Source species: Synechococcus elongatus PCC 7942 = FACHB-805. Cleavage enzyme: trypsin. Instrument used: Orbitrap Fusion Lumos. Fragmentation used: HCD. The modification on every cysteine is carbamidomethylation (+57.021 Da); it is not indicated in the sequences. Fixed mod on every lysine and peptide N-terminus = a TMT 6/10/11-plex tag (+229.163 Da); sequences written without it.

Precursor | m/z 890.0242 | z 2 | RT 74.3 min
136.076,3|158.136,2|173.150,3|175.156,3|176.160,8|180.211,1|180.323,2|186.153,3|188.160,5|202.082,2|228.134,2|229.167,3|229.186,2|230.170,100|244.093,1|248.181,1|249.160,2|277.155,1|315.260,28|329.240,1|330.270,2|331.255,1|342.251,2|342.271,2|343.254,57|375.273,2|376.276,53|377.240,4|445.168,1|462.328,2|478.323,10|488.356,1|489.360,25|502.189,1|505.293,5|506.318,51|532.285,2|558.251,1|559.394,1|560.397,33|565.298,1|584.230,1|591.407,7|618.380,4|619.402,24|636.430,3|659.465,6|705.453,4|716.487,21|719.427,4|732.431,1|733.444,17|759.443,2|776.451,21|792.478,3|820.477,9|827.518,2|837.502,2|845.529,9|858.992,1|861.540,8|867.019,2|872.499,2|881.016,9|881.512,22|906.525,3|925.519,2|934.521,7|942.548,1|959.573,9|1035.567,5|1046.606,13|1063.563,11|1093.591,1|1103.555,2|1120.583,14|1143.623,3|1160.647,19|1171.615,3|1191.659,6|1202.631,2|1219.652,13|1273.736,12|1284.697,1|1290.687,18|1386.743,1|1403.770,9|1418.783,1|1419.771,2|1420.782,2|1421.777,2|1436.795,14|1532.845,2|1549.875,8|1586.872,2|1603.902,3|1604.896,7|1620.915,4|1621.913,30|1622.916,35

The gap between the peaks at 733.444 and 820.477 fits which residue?
With a residue mass of 87.032, serine (S) matches the gap of 87.033.

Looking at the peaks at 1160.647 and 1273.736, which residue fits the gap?
The interval measures 113.089 and matches leucine or isoleucine (L/I), residue mass 113.084.

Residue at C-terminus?
It is lysine (K).

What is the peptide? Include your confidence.
LYLNSNEGVAIK
Confidence: secure, 99%

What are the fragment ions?
136.076 is Imm-Y, 202.082 is int. NS, 228.134 is int. LN, 230.170 is whole tag, 244.093 is int. NE, 249.160 is int. YL-CO, 277.155 is int. YL, 315.260 is a1, 343.254 is b1, 376.276 is y1, 445.168 is int. NSNE, 478.323 is a2, 489.360 is y2, 506.318 is b2, 560.397 is y3, 591.407 is a3, 619.402 is b3, 659.465 is y4, 705.453 is a4, 716.487 is y5, 733.444 is b4, 792.478 is a5, 820.477 is b5, 827.518 is y6-H2O, 845.529 is y6, 881.016 is precursor-H2O++, 881.512 is precursor-NH3++, 906.525 is a6, 934.521 is b6, 942.548 is y7-NH3, 959.573 is y7, 1035.567 is a7, 1046.606 is y8, 1063.563 is b7, 1103.555 is b8-NH3, 1120.583 is b8, 1143.623 is y9-NH3, 1160.647 is y9, 1191.659 is a9, 1202.631 is b9-NH3, 1219.652 is b9, 1273.736 is y10, 1290.687 is b10, 1386.743 is b11-NH3, 1403.770 is b11, 1418.783 is y11-H2O, 1419.771 is y11-NH3, 1420.782 is y11-NH3 13C, 1421.777 is y11-NH3 13C2, 1436.795 is y11

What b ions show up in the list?
b1, b2, b3, b4, b5, b6, b7, b8, b9, b10 and b11.

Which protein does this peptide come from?
DUF2971 domain-containing protein (Synpcc7942_0761, Q31Q76), residues 106 to 117.

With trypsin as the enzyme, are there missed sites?
No, none.

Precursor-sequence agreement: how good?
Since the calculated m/z is 890.0245, the error works out to -0.3 ppm.